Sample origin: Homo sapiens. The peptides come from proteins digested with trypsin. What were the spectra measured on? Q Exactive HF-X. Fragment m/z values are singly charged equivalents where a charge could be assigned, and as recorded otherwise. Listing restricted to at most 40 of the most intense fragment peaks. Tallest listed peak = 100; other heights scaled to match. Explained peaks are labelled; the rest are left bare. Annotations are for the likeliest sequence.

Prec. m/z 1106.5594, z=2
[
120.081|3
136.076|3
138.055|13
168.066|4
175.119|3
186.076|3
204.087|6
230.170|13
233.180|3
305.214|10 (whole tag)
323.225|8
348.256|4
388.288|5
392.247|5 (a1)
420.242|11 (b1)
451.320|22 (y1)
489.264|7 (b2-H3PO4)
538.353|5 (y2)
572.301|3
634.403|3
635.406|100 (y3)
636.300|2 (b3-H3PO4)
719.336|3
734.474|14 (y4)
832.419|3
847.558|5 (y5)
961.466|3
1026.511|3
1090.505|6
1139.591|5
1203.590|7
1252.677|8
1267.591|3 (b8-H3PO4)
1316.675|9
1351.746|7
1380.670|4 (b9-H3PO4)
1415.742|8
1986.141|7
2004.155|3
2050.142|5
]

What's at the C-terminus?
Lysine, K.

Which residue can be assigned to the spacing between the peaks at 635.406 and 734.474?
The gap is 99.068, which matches valine (V), residue mass 99.068.

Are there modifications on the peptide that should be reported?
Yes, the following: a TMTpro tag on the N-terminus, phosphorylation on S2, oxidation on M3, oxidation on M4 and a TMTpro tag on K13.

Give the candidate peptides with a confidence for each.
[+304.2071]-DS[+79.9663]M[+15.9949]M[+15.9949]IEELLVPSK[+304.2071] (99%)

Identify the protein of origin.
Ankyrin-3 (ANK3, Q12955), residues 933 to 945.

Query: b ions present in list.
b1.

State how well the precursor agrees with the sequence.
Theoretical m/z = 1106.5605, thus error = -1.0 ppm.